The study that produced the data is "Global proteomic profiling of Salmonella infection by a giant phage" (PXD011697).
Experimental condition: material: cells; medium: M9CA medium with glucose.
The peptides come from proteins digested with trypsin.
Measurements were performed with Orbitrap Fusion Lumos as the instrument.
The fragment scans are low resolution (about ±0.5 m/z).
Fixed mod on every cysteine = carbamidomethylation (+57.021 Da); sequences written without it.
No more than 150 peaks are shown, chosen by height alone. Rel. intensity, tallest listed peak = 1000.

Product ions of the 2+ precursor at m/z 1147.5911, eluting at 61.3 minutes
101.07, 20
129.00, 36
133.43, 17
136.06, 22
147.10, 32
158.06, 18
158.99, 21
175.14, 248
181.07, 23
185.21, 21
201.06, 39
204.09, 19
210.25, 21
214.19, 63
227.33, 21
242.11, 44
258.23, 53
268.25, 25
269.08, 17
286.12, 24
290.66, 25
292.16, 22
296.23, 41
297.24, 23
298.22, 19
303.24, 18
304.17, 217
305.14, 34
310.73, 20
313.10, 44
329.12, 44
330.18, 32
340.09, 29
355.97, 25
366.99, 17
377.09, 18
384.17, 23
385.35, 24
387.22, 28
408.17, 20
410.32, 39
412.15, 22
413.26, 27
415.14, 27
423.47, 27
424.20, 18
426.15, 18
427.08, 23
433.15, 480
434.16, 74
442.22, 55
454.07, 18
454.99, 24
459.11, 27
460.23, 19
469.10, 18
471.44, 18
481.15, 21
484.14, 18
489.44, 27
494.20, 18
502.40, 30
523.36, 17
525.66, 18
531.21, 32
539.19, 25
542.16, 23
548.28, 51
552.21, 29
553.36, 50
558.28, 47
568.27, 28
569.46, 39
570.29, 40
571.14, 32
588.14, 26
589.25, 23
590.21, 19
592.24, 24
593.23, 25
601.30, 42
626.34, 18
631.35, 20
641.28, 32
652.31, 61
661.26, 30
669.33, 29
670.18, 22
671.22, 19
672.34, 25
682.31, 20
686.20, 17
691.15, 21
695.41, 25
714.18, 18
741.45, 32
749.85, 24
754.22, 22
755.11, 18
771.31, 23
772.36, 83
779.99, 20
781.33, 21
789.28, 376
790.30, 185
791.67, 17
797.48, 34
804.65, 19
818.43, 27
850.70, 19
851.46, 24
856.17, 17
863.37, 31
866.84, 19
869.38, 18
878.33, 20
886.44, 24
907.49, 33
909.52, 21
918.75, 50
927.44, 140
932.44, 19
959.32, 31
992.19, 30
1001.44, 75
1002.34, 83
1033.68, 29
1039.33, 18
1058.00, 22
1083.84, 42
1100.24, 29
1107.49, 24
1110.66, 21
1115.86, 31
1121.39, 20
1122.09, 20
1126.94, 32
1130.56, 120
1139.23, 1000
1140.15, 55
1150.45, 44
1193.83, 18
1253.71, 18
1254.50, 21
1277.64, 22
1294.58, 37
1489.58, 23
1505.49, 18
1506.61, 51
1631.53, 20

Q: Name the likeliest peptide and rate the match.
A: QLAEQVQAGVLRPDQIDEER
ID confidence: secure, 99%

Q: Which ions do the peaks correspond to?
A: 175.14 = y1; 214.19 = a2; 242.11 = b2; 286.12 = y2-H2O; 296.23 = b3-NH3; 304.17 = y2; 313.10 = b3; 415.14 = y3-H2O; 433.15 = y3; 434.16 = y3 isotope; 442.22 = b4; 531.21 = y4-NH3; 548.28 = y4; 552.21 = b5-H2O; 570.29 = b5; 641.28 = a6; 652.31 = b6-NH3; 661.26 = y5; 669.33 = b6; 771.31 = y6-H2O; 772.36 = y6-NH3; 789.28 = y6; 790.30 = y6 isotope; 797.48 = b7; 851.46 = b8-NH3; 886.44 = y7-H2O; 907.49 = b9-H2O; 927.44 = y16²⁺; 1001.44 = y8

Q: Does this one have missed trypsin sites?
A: There are none.

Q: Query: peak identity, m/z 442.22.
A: Identity of m/z 442.22: b4 - the first 4 residues (QLAE), charge 1+.

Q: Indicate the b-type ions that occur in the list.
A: b2, b3, b4, b5, b6 and b7.

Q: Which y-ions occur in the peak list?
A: y1, y2, y3, y4, y5, y6, y8 and y16.